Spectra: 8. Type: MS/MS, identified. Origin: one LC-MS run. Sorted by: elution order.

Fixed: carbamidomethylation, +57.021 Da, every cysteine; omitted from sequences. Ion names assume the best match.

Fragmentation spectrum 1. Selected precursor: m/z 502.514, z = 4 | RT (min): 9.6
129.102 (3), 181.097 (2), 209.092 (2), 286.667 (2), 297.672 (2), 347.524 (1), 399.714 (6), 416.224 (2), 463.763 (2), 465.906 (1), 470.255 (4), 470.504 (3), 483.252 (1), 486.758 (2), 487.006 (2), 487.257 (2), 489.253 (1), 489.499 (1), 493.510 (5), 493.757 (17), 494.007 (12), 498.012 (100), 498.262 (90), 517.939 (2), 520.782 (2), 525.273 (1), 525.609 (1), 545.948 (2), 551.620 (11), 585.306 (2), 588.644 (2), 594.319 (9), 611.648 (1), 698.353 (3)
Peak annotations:
416.224,y4
286.667,y5^2 +R
399.714,y7^2 +PE
463.763,y8^2 +K
520.782,y9^2 +N
347.524,y9^3
585.306,y10^2 +E
698.353,y12^2 +PE
465.906,y12^3
517.939,y13^3 +R
551.620,y14^3 +T
594.319,y15^3 +K
470.255,y16^4 +P
611.648,b16^3
209.092,b2-H2O
297.672,b5-H2O^2
498.012,precursor-H2O^4
498.262,precursor-NH3^4
470.504,y16^4 isotope
Candidate: EPKTRPEENKPERPSGR, 99%
Modifications: none

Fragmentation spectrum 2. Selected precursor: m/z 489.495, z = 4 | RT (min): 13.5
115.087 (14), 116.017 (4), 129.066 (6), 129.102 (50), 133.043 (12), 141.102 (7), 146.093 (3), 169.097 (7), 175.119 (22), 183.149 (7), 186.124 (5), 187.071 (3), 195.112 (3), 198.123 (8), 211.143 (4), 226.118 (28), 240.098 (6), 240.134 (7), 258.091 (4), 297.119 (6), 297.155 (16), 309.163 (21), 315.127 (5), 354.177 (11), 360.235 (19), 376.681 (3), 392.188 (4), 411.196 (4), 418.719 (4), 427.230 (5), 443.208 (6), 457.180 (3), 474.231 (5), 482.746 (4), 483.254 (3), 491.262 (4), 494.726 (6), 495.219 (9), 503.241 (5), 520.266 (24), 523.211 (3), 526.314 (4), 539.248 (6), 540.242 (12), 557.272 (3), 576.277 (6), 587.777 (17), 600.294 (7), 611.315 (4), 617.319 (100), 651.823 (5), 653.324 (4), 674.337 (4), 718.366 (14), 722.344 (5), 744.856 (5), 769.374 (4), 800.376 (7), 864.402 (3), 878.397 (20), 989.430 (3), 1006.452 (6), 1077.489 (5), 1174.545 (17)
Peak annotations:
175.119,y1 +R
360.235,y3 +GK
520.266,y4 +C
617.319,y5 +P
309.163,y5^2
718.366,y6 +T
878.397,y7 +C
1006.452,y8 +Q
1077.489,y9 +A
539.248,y9^2
1174.545,y10 +P
587.777,y10^2
392.188,y10^3
651.823,y11^2 +K
744.856,y13^2 +GE
211.143,b2 +LP
653.324,b6
503.241,y4-NH3
600.294,y5-NH3
989.430,y8-NH3
494.726,y8-H2O^2
495.219,y8-NH3^2
800.376,y14-NH3^2
864.402,y15-NH3^2
183.149,a2
141.102,internal PA-CO
169.097,internal PA
186.124,internal GK
187.071,internal GE
198.123,internal PQ-CO
226.118,internal PQ
258.091,internal PC
297.119,internal QGE-H2O
297.155,internal PAQ
315.127,internal QGE
354.177,internal PQQ
411.196,internal PQQG
443.208,internal PCGK
540.242,internal PQQGE
133.043,imm C(cam)
Candidate: LPQQGEKPAQCTPCGKR, 99%
Modifications: only the fixed ones

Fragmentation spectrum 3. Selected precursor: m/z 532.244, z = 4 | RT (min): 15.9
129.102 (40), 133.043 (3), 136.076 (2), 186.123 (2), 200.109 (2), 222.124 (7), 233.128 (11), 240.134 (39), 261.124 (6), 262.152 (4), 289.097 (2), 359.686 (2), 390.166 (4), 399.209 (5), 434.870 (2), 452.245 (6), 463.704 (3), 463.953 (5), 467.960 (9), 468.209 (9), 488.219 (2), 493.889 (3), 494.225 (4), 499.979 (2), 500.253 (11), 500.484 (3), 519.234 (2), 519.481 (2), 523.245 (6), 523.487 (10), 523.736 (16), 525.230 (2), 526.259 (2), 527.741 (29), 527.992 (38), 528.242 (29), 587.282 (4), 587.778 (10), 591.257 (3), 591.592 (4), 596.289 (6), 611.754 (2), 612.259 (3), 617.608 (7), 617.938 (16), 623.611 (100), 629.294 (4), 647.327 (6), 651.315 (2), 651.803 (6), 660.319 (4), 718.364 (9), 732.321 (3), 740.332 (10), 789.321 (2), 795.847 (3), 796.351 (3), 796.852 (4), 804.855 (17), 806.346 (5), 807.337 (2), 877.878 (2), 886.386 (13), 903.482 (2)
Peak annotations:
262.152,y2 +SR
399.209,y3 +H
200.109,y3^2
500.253,y4 +T
647.327,y5 +F
718.364,y6 +A
359.686,y6^2
903.482,y8 +GK
452.245,y8^2
596.289,y10^2 +QC
660.319,y11^2 +Q
804.855,y13^2 +EC
886.386,y14^2 +Y
591.257,y14^3
623.611,y15^3 +P
467.960,y15^4
807.337,b6
493.889,b12^3
587.282,y10-H2O^2
587.778,y10-NH3^2
651.315,y11-H2O^2
651.803,y11-NH3^2
795.847,y13-H2O^2
877.878,y14-NH3^2
240.134,b2-H2O
629.294,b5-H2O
789.321,b6-H2O
527.741,precursor-H2O^4
527.992,precursor-NH3^4
186.123,internal GK
233.128,internal PY-CO
261.124,internal PY
289.097,internal CQ
390.166,internal PYE
133.043,imm C(cam)
136.076,imm Y
468.209,y15^4 isotope
494.225,b12^3 isotope
528.242,precursor-NH3^4 isotope
591.592,y14^3 isotope
796.351,y13-H2O^2 isotope
796.852,y13-H2O^2 2nd isotope
Candidate: EKPYECQQCGKAFTHSR, 99%
Modifications: only the fixed ones

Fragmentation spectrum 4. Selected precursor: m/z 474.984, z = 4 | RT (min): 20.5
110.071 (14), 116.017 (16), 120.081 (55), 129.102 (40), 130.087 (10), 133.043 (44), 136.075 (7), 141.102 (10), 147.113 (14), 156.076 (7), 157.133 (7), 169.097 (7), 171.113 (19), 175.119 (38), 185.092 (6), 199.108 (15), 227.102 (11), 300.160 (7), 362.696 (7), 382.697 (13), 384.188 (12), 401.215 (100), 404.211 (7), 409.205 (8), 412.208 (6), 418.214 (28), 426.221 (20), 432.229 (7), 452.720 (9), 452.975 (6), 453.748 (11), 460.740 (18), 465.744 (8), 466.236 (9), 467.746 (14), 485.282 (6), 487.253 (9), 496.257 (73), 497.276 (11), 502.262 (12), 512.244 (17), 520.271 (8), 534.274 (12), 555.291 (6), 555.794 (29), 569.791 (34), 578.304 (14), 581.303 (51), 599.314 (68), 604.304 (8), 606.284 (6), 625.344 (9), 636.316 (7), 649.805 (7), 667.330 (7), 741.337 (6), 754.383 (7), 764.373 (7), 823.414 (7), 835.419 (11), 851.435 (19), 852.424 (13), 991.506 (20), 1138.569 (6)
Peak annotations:
175.119,y1 +R
401.215,y3 +PE
502.262,y4 +T
599.314,y5 +P
300.160,y5^2
169.097,b2 +AP
835.419,b8
418.214,b8^2
467.746,b9^2 +V
991.506,b10 +G
496.257,b10^2
1138.569,b11 +F
569.791,b11^2
649.805,b12^2 +C
384.188,y3-NH3
581.303,y5-H2O
741.337,y6-H2O
409.205,b8-H2O^2
487.253,b10-H2O^2
141.102,a2
171.113,internal PT-CO
185.092,internal PS
199.108,internal PT
227.102,internal PE
110.071,imm H
120.081,imm F
133.043,imm C(cam)
Candidate: APSHRASQVGFCPTPER, 99%
Modifications: only the fixed ones

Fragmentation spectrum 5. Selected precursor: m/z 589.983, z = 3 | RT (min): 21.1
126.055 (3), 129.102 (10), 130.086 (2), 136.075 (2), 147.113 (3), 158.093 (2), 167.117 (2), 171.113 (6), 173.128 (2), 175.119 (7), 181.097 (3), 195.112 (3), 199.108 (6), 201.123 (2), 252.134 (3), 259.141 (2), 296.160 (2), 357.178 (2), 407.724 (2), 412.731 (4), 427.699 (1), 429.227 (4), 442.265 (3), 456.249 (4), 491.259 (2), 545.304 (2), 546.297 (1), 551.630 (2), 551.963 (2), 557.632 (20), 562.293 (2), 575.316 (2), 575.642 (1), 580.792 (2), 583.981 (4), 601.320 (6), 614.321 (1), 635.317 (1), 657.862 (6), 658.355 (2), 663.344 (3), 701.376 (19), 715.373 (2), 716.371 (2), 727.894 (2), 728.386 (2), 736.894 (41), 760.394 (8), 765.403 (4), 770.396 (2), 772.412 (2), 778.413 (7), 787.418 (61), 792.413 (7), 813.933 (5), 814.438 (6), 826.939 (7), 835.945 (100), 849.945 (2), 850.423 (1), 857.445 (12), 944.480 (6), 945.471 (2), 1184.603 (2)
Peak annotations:
175.119,y1 +R
491.259,y4 +SQT
562.293,y5 +A
663.344,y6 +T
760.394,y7 +P
857.445,y8 +P
429.227,y8^2
944.480,y9 +S
601.320,y11^2 +TR
657.862,y12^2 +L
701.376,y13^2 +S
736.894,y14^2 +A
787.418,y15^2 +T
835.945,y16^2 +P
557.632,y16^3
195.112,b2 +PP
296.160,b3 +T
412.731,b8^2
456.249,b9^2 +S
158.093,y1-NH3
259.141,y2-NH3
1184.603,y11-NH3
727.894,y14-H2O^2
728.386,y14-NH3^2
778.413,y15-H2O^2
826.939,y16-H2O^2
167.117,a2
583.981,precursor-H2O^3
171.113,internal PT-CO
173.128,internal SL-CO
181.097,internal PT-H2O
199.108,internal PT
201.123,internal SL
357.178,internal PTAS
Candidate: PPTASLTRSPPTASQTR, 99%
Modifications: none

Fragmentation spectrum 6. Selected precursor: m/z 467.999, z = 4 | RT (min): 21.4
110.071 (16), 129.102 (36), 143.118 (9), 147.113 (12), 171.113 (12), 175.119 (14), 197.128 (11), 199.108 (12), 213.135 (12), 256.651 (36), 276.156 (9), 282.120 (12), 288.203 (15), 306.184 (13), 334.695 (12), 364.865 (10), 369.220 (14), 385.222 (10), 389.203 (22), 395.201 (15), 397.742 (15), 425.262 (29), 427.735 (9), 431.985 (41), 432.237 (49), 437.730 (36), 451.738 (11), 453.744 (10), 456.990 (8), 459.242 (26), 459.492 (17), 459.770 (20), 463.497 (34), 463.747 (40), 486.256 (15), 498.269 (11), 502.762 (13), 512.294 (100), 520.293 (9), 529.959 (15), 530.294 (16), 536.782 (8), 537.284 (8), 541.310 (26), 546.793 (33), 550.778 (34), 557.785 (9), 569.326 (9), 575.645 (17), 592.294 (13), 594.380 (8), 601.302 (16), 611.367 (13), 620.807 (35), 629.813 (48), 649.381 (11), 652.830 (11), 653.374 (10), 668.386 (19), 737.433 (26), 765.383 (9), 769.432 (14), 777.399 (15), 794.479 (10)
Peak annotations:
175.119,y1 +R
288.203,y2 +L
425.262,y3 +H
213.135,y3^2
512.294,y4 +S
256.651,y4^2
611.367,y5 +V
306.184,y5^2
668.386,y6 +G
334.695,y6^2
769.432,y7 +T
385.222,y7^2
498.269,y9^2 +PE
546.793,y10^2 +P
364.865,y10^3
529.959,y14^3
575.645,y15^3 +H
431.985,y15^4
453.744,y16^4 +S
282.120,b3 +GSH
395.201,b4 +L
276.156,b5^2 +R
777.399,b7 +PE
389.203,b7^2
437.730,b8^2 +P
486.256,b9^2 +P
550.778,b10^2 +E
601.302,b11^2 +T
629.813,b12^2 +G
592.294,b11-H2O^2
620.807,b12-H2O^2
463.497,precursor-H2O^4
463.747,precursor-NH3^4
110.071,imm H
432.237,y15^4 isotope
530.294,y14^3 isotope
Candidate: GSHLRPEPPETGVSHLR, 99%
Modifications: none

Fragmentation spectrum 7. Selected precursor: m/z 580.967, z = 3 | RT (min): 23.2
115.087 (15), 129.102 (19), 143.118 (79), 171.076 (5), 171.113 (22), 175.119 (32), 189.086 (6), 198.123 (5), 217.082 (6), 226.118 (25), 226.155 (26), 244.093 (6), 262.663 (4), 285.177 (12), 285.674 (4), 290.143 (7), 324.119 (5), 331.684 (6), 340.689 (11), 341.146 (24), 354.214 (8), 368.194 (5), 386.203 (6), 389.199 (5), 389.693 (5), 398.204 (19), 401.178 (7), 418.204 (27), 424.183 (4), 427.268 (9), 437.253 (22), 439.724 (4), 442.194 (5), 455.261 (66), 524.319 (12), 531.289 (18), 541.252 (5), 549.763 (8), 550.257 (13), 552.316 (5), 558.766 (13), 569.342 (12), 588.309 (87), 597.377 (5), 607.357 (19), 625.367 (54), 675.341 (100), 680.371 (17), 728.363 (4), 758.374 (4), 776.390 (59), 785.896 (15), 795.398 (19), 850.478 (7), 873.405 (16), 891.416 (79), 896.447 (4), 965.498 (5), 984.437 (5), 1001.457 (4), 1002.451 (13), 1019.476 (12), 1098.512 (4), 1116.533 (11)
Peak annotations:
175.119,y1 +R
290.143,y2 +D
418.204,y3 +Q
531.289,y4 +L
588.309,y5 +G
675.341,y6 +S
776.390,y7 +T
891.416,y8 +D
1019.476,y9 +Q
1116.533,y10 +P
558.766,y10^2
785.896,y15^2
171.113,b2 +GL
524.319,b6
262.663,b6^2
625.367,b7 +T
850.478,b9 +PQ
965.498,b10 +D
401.178,y3-NH3
758.374,y7-H2O
873.405,y8-H2O
1001.457,y9-H2O
1002.451,y9-NH3
1098.512,y10-H2O
549.763,y10-H2O^2
550.257,y10-NH3^2
728.363,y14-H2O^2
607.357,b7-H2O
143.118,a2
171.076,internal TS-H2O
189.086,internal TS
198.123,internal PQ-CO
217.082,internal DT
226.118,internal PQ
226.155,internal PK
244.093,internal QD
341.146,internal PQD
354.214,internal PKGA
386.203,internal SGLQ
398.204,internal ATPQ
442.194,internal TPQD
455.261,internal PKGAT
552.316,internal PKGATP
Candidate: GLPKGATPQDTSGLQDR, 99%
Modifications: none

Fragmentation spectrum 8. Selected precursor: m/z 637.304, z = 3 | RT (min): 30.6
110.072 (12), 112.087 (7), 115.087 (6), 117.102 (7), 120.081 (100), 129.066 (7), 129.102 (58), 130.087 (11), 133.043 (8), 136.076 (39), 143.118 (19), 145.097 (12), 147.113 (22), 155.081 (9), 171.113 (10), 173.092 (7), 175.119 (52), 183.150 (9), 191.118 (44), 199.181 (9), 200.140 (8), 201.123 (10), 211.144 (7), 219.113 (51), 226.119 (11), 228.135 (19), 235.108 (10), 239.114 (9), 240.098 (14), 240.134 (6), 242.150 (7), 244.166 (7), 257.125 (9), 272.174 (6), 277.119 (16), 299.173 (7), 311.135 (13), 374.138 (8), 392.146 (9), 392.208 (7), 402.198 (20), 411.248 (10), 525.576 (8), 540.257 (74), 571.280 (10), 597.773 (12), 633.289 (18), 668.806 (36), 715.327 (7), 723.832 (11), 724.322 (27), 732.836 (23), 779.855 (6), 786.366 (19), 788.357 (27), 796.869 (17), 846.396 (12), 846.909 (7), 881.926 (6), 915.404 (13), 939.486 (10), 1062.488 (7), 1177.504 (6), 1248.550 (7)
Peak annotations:
175.119,y1 +R
402.198,y6^2
540.257,y8^2 +FE
597.773,y9^2 +D
633.289,y10^2 +A
668.806,y11^2 +A
732.836,y12^2 +Q
796.869,y13^2 +Q
846.396,y14^2 +V
881.926,y15^2 +A
219.113,b2 +FA
411.248,y3-NH3
571.280,y4-NH3
786.366,y6-NH3
915.404,y7-NH3
1062.488,y8-NH3
1248.550,y10-NH3
723.832,y12-H2O^2
724.322,y12-NH3^2
788.357,y13-NH3^2
1177.504,b11-NH3
191.118,a2
143.118,internal AV-CO
171.113,internal AV
200.140,internal VQ-CO
228.135,internal VQ
257.125,internal QQ
277.119,internal FE
299.173,internal AVQ
374.138,internal DFE-H2O
392.146,internal DFE
112.087,imm R-NH3
120.081,imm F
133.043,imm C(cam)
Candidate: FAVQQAADFESQCPRR, 99%
Modifications: only the fixed ones

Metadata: The sample: run type: standard. The experiment used HCD for fragmentation. Origin: chemical peptide synthesis.